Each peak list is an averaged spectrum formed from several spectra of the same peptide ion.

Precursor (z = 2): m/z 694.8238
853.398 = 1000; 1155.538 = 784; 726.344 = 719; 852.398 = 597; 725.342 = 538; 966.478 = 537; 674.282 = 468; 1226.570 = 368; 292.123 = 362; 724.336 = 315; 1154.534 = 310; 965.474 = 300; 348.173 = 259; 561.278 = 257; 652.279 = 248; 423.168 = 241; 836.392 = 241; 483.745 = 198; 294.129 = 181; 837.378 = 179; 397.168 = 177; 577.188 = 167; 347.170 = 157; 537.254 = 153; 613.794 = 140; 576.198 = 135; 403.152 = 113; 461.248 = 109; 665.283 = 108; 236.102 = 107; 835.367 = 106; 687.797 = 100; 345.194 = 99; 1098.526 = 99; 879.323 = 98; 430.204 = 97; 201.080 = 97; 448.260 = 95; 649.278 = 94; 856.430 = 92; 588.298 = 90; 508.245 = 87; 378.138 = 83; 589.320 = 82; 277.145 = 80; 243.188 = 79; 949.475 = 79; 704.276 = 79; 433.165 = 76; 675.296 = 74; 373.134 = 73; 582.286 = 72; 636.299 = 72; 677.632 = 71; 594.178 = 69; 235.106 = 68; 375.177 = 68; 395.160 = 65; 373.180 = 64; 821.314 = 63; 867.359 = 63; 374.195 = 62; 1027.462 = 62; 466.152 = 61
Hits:
  YAGMLQ[Deamidated]YDGELK (0.99)
Cleavages seen: 6 of 11
Species: Zea mays
Annotation:
853.398 = 1000 = y_7; 1155.538 = 784 = unknown; 726.344 = 719 = unknown; 852.398 = 597 = unknown; 725.342 = 538 = unknown; 966.478 = 537 = y_8; 674.282 = 468 = unknown; 1226.570 = 368 = unknown; 292.123 = 362 = b_3; 724.336 = 315 = y_6; 1154.534 = 310 = y_10; 965.474 = 300 = unknown; 348.173 = 259 = unknown; 561.278 = 257 = y_5; 652.279 = 248 = unknown; 423.168 = 241 = b_4; 836.392 = 241 = y_7-NH3; 483.745 = 198 = y_8++; 294.129 = 181 = unknown; 837.378 = 179 = unknown; 397.168 = 177 = unknown; 577.188 = 167 = unknown; 347.170 = 157 = unknown; 537.254 = 153 = unknown; 613.794 = 140 = unknown; 576.198 = 135 = unknown; 403.152 = 113 = unknown; 461.248 = 109 = unknown; 665.283 = 108 = b_6; 236.102 = 107 = unknown; 835.367 = 106 = y_7-H2O; 687.797 = 100 = unknown; 345.194 = 99 = unknown; 1098.526 = 99 = unknown; 879.323 = 98 = unknown; 430.204 = 97 = unknown; 201.080 = 97 = unknown; 448.260 = 95 = unknown; 649.278 = 94 = unknown; 856.430 = 92 = unknown; 588.298 = 90 = unknown; 508.245 = 87 = unknown; 378.138 = 83 = unknown; 589.320 = 82 = unknown; 277.145 = 80 = unknown; 243.188 = 79 = unknown; 949.475 = 79 = y_8-NH3; 704.276 = 79 = unknown; 433.165 = 76 = unknown; 675.296 = 74 = unknown; 373.134 = 73 = unknown; 582.286 = 72 = unknown; 636.299 = 72 = unknown; 677.632 = 71 = unknown; 594.178 = 69 = unknown; 235.106 = 68 = b_2; 375.177 = 68 = unknown; 395.160 = 65 = unknown; 373.180 = 64 = unknown; 821.314 = 63 = unknown; 867.359 = 63 = unknown; 374.195 = 62 = unknown; 1027.462 = 62 = unknown; 466.152 = 61 = unknown

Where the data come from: The sample was prepared from Zea mays. Which fragmentation method? CID.